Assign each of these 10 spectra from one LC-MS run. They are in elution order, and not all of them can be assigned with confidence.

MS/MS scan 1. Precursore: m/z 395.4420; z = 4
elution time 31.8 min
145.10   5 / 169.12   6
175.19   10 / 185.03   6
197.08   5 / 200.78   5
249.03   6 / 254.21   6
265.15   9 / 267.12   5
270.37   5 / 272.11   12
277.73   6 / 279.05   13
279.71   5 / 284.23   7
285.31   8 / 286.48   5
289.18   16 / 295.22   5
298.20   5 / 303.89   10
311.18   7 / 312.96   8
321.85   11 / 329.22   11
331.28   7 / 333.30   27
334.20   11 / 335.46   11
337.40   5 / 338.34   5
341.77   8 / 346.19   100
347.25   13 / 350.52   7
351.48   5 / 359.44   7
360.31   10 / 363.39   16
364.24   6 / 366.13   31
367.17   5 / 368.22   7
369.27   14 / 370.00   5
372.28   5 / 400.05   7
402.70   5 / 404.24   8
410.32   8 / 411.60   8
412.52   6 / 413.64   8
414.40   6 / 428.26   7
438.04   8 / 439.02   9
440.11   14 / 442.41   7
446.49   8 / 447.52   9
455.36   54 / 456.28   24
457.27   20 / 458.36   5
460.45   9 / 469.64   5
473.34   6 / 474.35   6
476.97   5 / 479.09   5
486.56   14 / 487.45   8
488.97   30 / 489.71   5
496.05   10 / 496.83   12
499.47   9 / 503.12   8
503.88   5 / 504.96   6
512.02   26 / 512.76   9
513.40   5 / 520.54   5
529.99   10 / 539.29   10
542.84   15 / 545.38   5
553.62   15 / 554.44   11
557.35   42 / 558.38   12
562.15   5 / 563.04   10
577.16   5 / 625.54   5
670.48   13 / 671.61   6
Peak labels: none
Sequences that fit: not identified
Measured neutral mass: 1577.739 Da

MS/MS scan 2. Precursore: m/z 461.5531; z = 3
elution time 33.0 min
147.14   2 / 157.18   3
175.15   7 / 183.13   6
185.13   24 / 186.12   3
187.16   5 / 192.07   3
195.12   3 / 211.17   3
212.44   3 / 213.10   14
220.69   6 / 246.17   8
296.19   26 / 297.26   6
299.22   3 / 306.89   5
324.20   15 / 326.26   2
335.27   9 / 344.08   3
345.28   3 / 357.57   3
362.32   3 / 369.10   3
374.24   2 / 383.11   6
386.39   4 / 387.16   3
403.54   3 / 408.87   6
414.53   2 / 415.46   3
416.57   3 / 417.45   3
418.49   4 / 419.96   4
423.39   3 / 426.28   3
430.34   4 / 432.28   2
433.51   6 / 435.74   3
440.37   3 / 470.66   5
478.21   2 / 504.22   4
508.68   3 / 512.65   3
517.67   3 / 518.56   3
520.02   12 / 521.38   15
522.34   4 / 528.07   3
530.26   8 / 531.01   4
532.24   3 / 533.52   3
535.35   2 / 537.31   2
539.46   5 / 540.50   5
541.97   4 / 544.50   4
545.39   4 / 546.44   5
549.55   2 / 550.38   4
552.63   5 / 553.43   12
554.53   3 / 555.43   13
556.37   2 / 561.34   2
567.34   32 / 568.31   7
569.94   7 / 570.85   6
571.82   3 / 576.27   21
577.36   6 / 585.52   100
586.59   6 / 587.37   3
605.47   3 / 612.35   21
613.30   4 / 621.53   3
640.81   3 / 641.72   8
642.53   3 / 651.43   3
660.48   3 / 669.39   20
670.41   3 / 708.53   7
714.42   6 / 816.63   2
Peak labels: none
Sequences that fit: unidentified
Measured neutral mass: 1381.637 Da

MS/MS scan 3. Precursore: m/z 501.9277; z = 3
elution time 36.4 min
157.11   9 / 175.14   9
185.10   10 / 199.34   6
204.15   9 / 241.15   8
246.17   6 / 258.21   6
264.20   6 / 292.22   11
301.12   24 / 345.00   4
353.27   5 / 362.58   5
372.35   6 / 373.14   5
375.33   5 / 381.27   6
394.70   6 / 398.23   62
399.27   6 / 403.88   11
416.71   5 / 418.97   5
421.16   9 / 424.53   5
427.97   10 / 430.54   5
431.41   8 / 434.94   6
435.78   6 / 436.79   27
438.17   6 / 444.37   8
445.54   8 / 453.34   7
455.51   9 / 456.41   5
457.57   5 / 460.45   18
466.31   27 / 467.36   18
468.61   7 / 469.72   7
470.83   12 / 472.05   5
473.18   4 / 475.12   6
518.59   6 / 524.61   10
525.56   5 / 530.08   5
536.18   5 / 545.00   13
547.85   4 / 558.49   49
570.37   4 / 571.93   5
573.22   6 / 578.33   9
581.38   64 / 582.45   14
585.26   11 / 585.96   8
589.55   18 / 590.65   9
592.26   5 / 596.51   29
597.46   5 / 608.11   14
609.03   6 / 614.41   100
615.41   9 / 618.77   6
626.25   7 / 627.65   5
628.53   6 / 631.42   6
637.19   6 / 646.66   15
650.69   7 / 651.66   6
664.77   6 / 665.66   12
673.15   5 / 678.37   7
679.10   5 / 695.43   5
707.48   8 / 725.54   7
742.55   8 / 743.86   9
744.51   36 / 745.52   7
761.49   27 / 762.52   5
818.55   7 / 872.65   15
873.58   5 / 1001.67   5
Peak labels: none
Sequences that fit: not identified
Measured neutral mass: 1502.761 Da

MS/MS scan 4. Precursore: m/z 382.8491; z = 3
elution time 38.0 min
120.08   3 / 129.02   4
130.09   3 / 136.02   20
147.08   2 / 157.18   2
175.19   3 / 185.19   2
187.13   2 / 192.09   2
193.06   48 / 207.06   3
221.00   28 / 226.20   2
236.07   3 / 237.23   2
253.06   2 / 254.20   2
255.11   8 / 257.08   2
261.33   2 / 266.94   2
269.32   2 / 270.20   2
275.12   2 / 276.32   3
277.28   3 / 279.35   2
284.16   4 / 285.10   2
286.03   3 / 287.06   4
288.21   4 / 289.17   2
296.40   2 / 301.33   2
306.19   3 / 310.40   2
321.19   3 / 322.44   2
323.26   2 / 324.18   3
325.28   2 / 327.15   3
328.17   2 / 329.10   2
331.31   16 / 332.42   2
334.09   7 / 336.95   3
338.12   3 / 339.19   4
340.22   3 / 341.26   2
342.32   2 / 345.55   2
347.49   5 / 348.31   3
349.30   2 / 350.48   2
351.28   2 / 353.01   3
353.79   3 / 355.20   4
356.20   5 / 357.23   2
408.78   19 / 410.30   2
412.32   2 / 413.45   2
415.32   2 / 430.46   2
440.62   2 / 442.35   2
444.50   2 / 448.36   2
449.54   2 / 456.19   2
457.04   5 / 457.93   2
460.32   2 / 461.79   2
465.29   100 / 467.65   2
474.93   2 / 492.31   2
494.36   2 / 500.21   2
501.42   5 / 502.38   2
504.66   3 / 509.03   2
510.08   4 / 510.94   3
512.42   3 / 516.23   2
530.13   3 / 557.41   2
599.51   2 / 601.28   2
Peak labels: none
Sequences that fit: none found
Measured neutral mass: 1145.525 Da

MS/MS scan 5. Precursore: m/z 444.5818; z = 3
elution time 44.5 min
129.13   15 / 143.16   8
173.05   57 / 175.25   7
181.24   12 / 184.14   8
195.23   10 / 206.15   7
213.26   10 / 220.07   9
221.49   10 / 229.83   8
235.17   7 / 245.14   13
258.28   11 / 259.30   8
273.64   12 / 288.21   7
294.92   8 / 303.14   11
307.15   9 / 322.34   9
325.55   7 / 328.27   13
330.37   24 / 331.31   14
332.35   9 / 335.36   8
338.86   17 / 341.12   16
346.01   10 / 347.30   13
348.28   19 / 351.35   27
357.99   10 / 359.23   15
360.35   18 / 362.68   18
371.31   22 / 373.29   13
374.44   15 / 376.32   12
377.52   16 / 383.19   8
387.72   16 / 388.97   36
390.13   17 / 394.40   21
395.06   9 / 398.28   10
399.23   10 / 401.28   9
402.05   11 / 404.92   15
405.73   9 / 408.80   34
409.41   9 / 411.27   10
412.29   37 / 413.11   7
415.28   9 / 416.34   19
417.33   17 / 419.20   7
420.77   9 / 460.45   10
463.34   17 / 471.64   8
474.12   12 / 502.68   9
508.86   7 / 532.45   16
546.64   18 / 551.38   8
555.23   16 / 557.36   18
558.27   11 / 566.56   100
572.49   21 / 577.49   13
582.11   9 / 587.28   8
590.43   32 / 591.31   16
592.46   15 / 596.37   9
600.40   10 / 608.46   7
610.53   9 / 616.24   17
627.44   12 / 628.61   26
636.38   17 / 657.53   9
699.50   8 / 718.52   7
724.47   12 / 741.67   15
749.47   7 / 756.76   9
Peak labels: none
Sequences that fit: no peptide assigned
Measured neutral mass: 1330.724 Da

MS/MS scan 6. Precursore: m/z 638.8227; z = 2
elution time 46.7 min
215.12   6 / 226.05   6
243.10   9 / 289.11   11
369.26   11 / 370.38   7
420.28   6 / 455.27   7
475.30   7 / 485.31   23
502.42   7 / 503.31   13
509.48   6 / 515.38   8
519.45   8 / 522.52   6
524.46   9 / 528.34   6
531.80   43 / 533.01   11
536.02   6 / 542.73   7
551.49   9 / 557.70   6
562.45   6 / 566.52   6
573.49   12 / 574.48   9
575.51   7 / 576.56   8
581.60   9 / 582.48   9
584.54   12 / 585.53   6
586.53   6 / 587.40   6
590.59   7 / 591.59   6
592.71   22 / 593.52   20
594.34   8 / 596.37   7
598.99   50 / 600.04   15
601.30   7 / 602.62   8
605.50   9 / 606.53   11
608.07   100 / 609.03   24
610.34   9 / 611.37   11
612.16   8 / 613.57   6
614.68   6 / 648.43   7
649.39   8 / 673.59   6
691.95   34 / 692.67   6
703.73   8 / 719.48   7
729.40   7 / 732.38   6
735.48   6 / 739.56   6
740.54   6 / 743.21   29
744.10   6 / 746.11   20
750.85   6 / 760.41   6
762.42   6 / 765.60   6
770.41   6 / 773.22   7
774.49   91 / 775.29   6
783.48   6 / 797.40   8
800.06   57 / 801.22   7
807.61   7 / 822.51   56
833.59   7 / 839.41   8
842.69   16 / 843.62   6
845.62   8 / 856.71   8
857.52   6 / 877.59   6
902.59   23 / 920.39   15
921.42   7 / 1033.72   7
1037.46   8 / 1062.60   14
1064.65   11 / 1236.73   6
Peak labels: none
Sequences that fit: unidentified
Measured neutral mass: 1275.631 Da

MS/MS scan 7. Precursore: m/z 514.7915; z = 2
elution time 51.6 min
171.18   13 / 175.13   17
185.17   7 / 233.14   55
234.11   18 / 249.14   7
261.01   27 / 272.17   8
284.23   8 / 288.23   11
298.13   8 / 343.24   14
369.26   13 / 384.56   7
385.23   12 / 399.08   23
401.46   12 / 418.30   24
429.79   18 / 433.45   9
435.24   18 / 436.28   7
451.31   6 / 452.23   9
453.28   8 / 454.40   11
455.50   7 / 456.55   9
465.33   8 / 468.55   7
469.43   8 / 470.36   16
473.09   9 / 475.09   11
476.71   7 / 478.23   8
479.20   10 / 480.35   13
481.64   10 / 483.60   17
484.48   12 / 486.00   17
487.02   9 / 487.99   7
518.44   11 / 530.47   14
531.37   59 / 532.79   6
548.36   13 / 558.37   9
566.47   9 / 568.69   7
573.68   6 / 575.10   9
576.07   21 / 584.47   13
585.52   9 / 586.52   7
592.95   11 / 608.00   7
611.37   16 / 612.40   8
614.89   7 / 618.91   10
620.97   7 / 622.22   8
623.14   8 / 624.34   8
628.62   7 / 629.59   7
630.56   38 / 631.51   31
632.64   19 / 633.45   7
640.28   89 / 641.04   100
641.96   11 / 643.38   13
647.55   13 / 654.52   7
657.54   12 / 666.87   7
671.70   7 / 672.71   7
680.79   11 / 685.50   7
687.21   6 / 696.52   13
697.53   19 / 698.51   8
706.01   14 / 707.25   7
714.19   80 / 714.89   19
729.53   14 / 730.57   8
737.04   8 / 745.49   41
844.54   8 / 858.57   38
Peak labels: 531.37 -> y4; 745.49 -> y6; 858.57 -> y7; 630.56 -> y5; 418.30 -> y3; 429.79 -> y7(2+); 175.13 -> y1; 611.37 -> b6; 480.35 -> b5-18; 171.18 -> b2; 284.23 -> b3; 465.33 -> y8(2+)
Sequences that fit:
1. VALDVLNER (fairly high)
Mods: none
Theoretical neutral mass: 1027.5662 Da
Precursor error: +2.2 ppm
Measured neutral mass: 1027.568 Da
Order taken from the database: N7-E8

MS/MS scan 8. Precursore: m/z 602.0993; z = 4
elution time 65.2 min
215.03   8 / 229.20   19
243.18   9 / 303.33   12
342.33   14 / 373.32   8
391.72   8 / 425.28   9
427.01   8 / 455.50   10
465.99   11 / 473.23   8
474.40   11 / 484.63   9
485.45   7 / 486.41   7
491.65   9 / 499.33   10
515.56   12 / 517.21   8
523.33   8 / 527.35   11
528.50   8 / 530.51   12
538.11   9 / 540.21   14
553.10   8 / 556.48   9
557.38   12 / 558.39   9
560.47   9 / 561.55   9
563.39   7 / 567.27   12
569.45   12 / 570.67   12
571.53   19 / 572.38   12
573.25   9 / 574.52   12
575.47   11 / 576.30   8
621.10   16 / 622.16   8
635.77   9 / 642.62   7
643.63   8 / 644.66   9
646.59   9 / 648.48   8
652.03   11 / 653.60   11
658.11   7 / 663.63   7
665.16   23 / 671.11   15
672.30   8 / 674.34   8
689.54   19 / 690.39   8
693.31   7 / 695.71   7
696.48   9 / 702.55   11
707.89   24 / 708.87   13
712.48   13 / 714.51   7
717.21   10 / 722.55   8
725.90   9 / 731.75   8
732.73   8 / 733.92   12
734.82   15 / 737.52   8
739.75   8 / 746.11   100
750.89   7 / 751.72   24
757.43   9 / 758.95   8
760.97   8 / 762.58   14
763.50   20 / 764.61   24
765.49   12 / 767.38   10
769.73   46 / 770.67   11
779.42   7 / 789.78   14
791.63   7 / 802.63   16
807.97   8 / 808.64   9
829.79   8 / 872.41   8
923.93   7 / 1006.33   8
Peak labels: none
Sequences that fit: no reliable match
Measured neutral mass: 2404.368 Da

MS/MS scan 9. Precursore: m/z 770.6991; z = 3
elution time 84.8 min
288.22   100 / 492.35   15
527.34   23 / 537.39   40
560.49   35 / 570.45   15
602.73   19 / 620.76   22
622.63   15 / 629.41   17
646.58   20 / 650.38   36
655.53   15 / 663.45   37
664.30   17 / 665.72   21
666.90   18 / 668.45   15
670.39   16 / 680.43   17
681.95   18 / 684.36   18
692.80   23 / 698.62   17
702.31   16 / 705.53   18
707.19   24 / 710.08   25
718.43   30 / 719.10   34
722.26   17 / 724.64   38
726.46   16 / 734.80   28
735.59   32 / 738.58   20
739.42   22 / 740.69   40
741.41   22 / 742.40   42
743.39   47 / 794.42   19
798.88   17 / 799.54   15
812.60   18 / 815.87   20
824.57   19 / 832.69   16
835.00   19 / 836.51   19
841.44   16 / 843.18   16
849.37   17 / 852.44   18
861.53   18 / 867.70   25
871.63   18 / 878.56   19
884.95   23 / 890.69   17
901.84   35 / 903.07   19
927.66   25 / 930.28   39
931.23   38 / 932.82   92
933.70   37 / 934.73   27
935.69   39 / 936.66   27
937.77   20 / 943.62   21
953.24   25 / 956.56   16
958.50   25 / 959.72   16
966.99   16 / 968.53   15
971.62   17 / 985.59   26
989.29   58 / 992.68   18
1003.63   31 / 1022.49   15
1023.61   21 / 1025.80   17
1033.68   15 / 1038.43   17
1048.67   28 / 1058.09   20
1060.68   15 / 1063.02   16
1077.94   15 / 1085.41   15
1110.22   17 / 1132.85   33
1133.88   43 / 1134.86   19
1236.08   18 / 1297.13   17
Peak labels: none
Sequences that fit: no confident match
Measured neutral mass: 2309.075 Da

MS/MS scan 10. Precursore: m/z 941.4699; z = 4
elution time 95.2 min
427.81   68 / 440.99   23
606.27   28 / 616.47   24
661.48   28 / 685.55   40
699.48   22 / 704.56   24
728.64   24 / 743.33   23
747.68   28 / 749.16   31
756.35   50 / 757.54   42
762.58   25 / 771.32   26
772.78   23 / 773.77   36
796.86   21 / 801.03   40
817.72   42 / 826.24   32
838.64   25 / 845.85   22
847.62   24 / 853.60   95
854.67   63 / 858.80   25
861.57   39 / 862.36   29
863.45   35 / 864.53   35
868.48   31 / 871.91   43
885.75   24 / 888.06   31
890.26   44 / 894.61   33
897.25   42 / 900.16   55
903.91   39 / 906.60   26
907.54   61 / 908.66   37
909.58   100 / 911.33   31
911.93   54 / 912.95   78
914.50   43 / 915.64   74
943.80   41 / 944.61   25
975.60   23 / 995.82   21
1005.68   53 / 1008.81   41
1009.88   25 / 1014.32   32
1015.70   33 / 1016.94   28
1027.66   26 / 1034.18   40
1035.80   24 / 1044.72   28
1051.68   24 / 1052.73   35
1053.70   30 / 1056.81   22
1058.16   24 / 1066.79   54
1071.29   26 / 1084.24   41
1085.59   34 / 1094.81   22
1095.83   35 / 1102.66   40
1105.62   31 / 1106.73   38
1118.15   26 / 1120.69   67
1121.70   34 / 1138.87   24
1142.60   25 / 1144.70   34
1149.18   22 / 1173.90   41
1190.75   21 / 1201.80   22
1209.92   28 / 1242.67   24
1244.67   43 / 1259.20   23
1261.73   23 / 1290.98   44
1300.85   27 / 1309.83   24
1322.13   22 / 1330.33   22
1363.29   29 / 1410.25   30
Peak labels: none
Sequences that fit: none found
Measured neutral mass: 3761.850 Da

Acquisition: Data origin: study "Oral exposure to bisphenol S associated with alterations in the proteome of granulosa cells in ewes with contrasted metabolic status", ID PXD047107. The sample was obtained from Ovis aries. The study examines how chronic oral bisphenol S exposure (0 or 50 µg/kg/day) affects the granulosa cell proteome of ewes on restricted or well-fed diets, in a 2x2 design with 4 pooled biological replicates per group. Sample details: strain: Ile-de-France; material: granulosa cells from preovulatory follicles; fraction: gel band 1. Proteolysis: trypsin. Mass spectrometer used: LTQ Orbitrap Velos. Fragment tolerance: 0.5 m/z.